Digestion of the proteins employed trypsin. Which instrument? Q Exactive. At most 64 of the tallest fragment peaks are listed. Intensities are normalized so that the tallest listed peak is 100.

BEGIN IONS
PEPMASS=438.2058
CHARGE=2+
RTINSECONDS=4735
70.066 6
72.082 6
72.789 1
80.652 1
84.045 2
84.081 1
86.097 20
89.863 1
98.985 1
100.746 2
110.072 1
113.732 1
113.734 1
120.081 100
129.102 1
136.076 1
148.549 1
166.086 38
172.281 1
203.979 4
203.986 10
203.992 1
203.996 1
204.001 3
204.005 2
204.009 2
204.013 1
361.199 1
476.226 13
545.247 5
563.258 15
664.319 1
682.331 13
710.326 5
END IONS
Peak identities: immonium F 120.081; y1 166.086; b3 361.199; b4 476.226; b5-18 545.247; b5 563.258; a6 682.331; b6 710.326
Putative IDs:
1. RGFDSFF, probability 95%
Precursor mass error: -0.3 ppm; Share of listed intensity explained: 72%; Cleavages seen: 4 of 6; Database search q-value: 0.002; Neutral mass: 874.397 Da; Cleavage: one end was not made by the enzyme